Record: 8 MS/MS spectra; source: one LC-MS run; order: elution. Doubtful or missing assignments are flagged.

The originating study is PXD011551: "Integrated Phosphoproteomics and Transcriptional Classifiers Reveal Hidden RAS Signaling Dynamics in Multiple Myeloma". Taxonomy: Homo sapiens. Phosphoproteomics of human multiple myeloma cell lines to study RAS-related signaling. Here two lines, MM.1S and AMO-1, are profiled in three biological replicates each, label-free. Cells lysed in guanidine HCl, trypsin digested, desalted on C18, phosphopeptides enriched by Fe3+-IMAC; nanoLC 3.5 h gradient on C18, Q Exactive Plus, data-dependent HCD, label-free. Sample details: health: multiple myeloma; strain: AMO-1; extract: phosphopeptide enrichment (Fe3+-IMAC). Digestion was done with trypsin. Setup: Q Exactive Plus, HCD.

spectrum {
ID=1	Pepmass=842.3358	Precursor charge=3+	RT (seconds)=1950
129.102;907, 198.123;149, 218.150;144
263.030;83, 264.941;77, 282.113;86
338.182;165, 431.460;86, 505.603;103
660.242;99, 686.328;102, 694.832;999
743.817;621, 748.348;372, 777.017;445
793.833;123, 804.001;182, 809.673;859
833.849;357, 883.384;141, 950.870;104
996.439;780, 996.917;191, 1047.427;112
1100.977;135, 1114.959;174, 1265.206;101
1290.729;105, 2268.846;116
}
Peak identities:
| m/z | ion |
|---|---|
| 218.150 | y2 |
| 748.348 | y7 |
| 833.849 | y15(2+) |
| 883.384 | y16(2+) |
| 996.439 | y18(2+) |
| 129.102 | y1-H2O |
| 198.123 | b2-H3PO4 |
| 809.673 | parent-H3PO4(3+) |
Putative peptide: KS(ph)AS(ph)PEVSEGHENQHGQESEAK (90%)
Precursor mass error: -1.9 ppm

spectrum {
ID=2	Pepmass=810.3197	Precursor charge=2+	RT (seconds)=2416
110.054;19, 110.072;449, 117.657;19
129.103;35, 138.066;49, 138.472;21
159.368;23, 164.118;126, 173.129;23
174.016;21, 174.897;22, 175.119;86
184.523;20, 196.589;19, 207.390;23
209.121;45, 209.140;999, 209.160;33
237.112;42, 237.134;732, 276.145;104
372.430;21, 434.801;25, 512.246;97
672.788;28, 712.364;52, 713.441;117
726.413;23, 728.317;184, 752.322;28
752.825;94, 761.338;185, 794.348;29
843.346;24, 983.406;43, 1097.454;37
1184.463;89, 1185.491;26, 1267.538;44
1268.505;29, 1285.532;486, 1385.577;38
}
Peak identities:
| m/z | ion |
|---|---|
| 175.119 | y1 |
| 512.246 | y4 |
| 728.317 | y6 |
| 843.346 | y7 |
| 237.134 | b2 |
| 983.406 | y9-H3PO4 |
| 1285.532 | y12-H3PO4 |
| 794.348 | b8-H3PO4 |
| 1097.454 | b11-H3PO4 |
| 209.140 | a2 |
| 761.338 | parent-H3PO4(2+) |
| 110.072 | imm(H) |
Putative peptide: HVTSNAS(ph)DSESSYR (85%) / HVTS(ph)NASDSESSYR (10%)
Precursor mass error: -0.7 ppm

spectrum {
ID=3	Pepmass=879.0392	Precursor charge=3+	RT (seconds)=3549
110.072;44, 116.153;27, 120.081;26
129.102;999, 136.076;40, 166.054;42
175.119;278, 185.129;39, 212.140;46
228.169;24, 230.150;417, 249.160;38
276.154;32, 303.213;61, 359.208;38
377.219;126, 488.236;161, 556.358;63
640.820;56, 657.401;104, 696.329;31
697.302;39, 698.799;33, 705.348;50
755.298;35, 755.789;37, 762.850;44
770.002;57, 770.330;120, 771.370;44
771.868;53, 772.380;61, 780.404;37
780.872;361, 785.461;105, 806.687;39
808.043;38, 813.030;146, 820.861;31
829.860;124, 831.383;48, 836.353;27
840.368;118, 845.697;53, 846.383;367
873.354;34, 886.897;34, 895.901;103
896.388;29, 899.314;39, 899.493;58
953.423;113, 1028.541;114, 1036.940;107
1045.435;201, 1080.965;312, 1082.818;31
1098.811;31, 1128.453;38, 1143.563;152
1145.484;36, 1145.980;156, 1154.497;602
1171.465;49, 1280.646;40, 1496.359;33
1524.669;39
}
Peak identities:
| m/z | ion |
|---|---|
| 175.119 | y1 |
| 303.213 | y2 |
| 556.358 | y5 |
| 657.401 | y6 |
| 785.461 | y8 |
| 899.493 | y9 |
| 1028.541 | y10 |
| 1143.563 | y11 |
| 1280.646 | y12 |
| 640.820 | y12(2+) |
| 705.348 | y13(2+) |
| 762.850 | y14(2+) |
| 831.383 | y15(2+) |
| 895.901 | y16(2+) |
| 953.423 | y17(2+) |
| 230.150 | b2 |
| 377.219 | b3 |
| 696.329 | y13-H2O(2+) |
| 886.897 | y16-H2O(2+) |
| 1045.435 | y19-H3PO4(2+) |
| 1080.965 | y20-H3PO4(2+) |
| 1154.497 | y21-H3PO4(2+) |
| 212.140 | b2-H2O |
| 359.208 | b3-H2O |
| 1128.453 | b10-H3PO4 |
| 755.298 | b13-H3PO4(2+) |
| 846.383 | parent-H3PO4(3+) |
| 873.354 | parent-NH3(3+) |
| 228.169 | int(VK) |
| 110.072 | imm(H) |
| 120.081 | imm(F) |
Putative peptide: TKFAS(ph)DDEHDEHDENGATGPVKR (99%)
Precursor mass error: -1.0 ppm

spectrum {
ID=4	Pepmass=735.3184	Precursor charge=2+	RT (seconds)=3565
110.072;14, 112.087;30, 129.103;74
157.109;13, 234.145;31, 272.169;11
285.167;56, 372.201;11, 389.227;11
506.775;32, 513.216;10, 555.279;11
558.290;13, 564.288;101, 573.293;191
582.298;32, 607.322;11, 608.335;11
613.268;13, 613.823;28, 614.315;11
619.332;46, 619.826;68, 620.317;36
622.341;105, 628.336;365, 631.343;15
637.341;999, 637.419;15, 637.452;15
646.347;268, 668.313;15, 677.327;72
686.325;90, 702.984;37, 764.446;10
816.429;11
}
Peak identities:
| m/z | ion |
|---|---|
| 234.145 | y2 |
| 608.335 | y5 |
| 764.446 | y6 |
| 285.167 | b2 |
| 372.201 | b3 |
| 129.103 | y1-H2O |
| 513.216 | b8-H3PO4(2+) |
| 613.268 | b10-H3PO4(2+) |
| 686.325 | parent-H3PO4(2+) |
| 112.087 | imm(R-NH3) |
Putative peptide: RQSS(ph)S(ph)RFNLSK (70%) / RQS(ph)S(ph)SRFNLSK (10%) / RQS(ph)SS(ph)RFNLSK (10%)

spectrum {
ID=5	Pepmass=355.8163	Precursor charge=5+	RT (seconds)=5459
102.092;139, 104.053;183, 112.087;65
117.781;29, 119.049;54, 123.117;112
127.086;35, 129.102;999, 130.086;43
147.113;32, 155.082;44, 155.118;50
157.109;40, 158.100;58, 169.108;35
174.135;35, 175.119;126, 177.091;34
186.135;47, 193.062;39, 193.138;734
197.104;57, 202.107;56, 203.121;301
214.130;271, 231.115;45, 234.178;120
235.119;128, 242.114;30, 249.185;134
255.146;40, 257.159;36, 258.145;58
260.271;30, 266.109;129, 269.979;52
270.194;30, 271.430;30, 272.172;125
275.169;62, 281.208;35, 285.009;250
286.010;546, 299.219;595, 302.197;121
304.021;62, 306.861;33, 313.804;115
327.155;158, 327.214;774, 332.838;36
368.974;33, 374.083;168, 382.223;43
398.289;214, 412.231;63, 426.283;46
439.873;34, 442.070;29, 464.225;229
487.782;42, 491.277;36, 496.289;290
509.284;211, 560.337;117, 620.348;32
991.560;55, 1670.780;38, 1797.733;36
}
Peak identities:
| m/z | ion |
|---|---|
| 147.113 | y1 |
| 275.169 | y2 |
| 412.231 | y3 |
| 509.284 | y4 |
| 255.146 | y4(2+) |
| 991.560 | y9 |
| 496.289 | y9(2+) |
| 560.337 | y10(2+) |
| 214.130 | b2 |
| 327.214 | b3 |
| 426.283 | b4 |
| 129.102 | y1-H2O |
| 130.086 | y1-NH3 |
| 257.159 | y2-H2O |
| 258.145 | y2-NH3 |
| 620.348 | y5-NH3 |
| 197.104 | b2-NH3 |
| 186.135 | a2 |
| 299.219 | a3 |
| 398.289 | a4 |
| 242.114 | int(PGS) |
| 104.053 | imm(M) |
| 112.087 | imm(R-NH3) |
Putative peptide: RGLVMVKPGSIKPHQK (99%)
Precursor mass error: +2.9 ppm

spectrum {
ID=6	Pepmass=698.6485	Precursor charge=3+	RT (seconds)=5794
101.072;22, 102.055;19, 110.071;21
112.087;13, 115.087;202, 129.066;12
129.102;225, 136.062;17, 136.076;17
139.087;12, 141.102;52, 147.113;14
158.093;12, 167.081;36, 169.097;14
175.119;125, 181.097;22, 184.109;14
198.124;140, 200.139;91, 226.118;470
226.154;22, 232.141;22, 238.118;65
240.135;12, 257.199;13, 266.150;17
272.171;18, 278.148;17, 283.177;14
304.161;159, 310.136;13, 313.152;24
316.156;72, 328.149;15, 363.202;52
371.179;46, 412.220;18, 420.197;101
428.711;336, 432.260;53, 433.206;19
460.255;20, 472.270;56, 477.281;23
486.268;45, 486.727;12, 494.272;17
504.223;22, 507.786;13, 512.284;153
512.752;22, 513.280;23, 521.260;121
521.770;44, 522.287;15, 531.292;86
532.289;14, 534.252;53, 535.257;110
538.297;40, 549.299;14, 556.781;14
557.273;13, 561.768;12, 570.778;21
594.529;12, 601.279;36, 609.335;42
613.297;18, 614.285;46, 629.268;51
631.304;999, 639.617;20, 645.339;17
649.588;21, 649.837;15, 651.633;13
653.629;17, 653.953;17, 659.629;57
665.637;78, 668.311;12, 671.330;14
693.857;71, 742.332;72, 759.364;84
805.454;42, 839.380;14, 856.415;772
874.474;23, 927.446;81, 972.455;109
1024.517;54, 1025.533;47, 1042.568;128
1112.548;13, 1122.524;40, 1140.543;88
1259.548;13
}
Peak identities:
| m/z | ion |
|---|---|
| 175.119 | y1 |
| 304.161 | y2 |
| 433.206 | y3 |
| 534.252 | y4 |
| 631.304 | y5 |
| 316.156 | y5(2+) |
| 759.364 | y6 |
| 856.415 | y7 |
| 428.711 | y7(2+) |
| 927.446 | y8 |
| 512.752 | y9(2+) |
| 200.139 | b2 |
| 158.093 | y1-NH3 |
| 613.297 | y5-H2O |
| 742.332 | y6-NH3 |
| 371.179 | y6-H2O(2+) |
| 839.380 | y7-NH3 |
| 420.197 | y7-NH3(2+) |
| 693.857 | y13-H3PO4(2+) |
| 283.177 | b3-H2O |
| 412.220 | b4-NH3 |
| 512.284 | b5-H3PO4 |
| 609.335 | b6-H3PO4 |
| 805.454 | b8-H3PO4 |
| 972.455 | b9-H3PO4 |
| 486.727 | b9-H3PO4(2+) |
| 535.257 | b10-H3PO4(2+) |
| 1140.543 | b11-H3PO4 |
| 570.778 | b11-H3PO4(2+) |
| 141.102 | int(PA-CO) |
| 169.097 | int(PA) |
| 198.124 | int(PQ-CO) |
| 226.118 | int(PQ) |
| 266.150 | int(PAP) |
| 328.149 | int(PTE) |
| 629.268 | int(PPVS(ph)PA) |
| 101.072 | imm(Q) |
| 102.055 | imm(E) |
| 112.087 | imm(R-NH3) |
Putative peptide: AKTQT(ph)PPVS(ph)PAPQPTEER (90%) / AKT(ph)QTPPVS(ph)PAPQPTEER (5%)
Precursor mass error: +0.2 ppm

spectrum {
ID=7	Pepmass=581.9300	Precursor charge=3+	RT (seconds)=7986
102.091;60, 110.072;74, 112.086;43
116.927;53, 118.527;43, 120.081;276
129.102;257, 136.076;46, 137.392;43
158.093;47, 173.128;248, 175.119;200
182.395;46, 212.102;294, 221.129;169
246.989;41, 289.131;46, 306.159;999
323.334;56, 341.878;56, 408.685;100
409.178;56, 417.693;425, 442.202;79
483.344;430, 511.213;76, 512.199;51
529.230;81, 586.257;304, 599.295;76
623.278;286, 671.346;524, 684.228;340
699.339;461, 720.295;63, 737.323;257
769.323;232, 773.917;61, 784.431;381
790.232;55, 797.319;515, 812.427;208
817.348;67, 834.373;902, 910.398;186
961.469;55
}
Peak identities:
| m/z | ion |
|---|---|
| 175.119 | y1 |
| 306.159 | y2 |
| 623.278 | y5 |
| 737.323 | y6 |
| 834.373 | y7 |
| 417.693 | y7(2+) |
| 684.228 | b6 |
| 797.319 | b7 |
| 910.398 | b8 |
| 158.093 | y1-NH3 |
| 289.131 | y2-NH3 |
| 720.295 | y6-NH3 |
| 817.348 | y7-NH3 |
| 408.685 | y7-H2O(2+) |
| 409.178 | y7-NH3(2+) |
| 442.202 | b4-H3PO4 |
| 529.230 | b5-H3PO4 |
| 586.257 | b6-H3PO4 |
| 699.339 | b7-H3PO4 |
| 812.427 | b8-H3PO4 |
| 769.323 | a7 |
| 212.102 | int(PN) |
| 112.086 | imm(R-NH3) |
Putative peptide: RSES(ph)SGILPNTTDMR (45%) / RS(ph)ESSGILPNTTDMR (35%) / RSESS(ph)GILPNTTDMR (20%)

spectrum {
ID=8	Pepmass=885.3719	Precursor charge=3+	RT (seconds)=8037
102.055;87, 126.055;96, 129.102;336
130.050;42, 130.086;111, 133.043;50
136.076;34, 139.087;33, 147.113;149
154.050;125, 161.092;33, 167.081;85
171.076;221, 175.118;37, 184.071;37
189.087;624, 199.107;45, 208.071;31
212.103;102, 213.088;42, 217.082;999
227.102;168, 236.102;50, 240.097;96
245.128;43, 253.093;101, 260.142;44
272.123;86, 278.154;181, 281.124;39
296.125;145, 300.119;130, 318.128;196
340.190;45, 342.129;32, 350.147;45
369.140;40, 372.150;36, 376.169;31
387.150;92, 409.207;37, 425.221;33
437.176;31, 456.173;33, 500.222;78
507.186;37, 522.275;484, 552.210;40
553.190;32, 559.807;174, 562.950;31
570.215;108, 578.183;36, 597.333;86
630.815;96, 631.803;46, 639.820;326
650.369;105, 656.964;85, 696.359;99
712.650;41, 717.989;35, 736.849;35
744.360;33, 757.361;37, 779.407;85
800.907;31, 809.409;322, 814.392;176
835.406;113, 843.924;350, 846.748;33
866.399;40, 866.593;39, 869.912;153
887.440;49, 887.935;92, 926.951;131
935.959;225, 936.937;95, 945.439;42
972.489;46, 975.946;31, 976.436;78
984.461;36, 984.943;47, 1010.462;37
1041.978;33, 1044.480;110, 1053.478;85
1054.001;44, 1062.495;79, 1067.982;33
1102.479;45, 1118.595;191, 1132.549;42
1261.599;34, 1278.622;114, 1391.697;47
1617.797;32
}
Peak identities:
| m/z | ion |
|---|---|
| 147.113 | y1 |
| 278.154 | y2 |
| 425.221 | y3 |
| 522.275 | y4 |
| 650.369 | y5 |
| 779.407 | y6 |
| 1118.595 | y9 |
| 559.807 | y9(2+) |
| 1278.622 | y10 |
| 639.820 | y10(2+) |
| 1391.697 | y11 |
| 696.359 | y11(2+) |
| 1617.797 | y13 |
| 809.409 | y13(2+) |
| 984.943 | y16(2+) |
| 1041.978 | y17(2+) |
| 217.082 | b2 |
| 318.128 | b3 |
| 129.102 | y1-H2O |
| 130.086 | y1-NH3 |
| 260.142 | y2-H2O |
| 1261.599 | y10-NH3 |
| 630.815 | y10-H2O(2+) |
| 800.907 | y13-NH3(2+) |
| 843.924 | y14-H3PO4(2+) |
| 887.440 | y15-H3PO4(2+) |
| 935.959 | y16-H3PO4(2+) |
| 975.946 | y16-H2O(2+) |
| 976.436 | y16-NH3(2+) |
| 300.119 | b3-H2O |
| 387.150 | b4-H2O |
| 189.087 | a2 |
| 199.107 | int(PE-CO) |
| 212.103 | int(NP) |
| 227.102 | int(PE) |
| 245.128 | int(PF) |
| 376.169 | int(PFM) |
| 507.186 | int(S(ph)PEI) |
| 578.183 | int(PSS(ph)PE) |
| 597.333 | int(PNKEK) |
| 102.055 | imm(E) |
| 133.043 | imm(C(cam)) |
| 887.935 | y15-H3PO4(2+) M+1 |
Putative peptide: SETSS(ph)NPSS(ph)PEIC(cam)PNKEKPFMK (45%) / SETS(ph)SNPSS(ph)PEIC(cam)PNKEKPFMK (40%)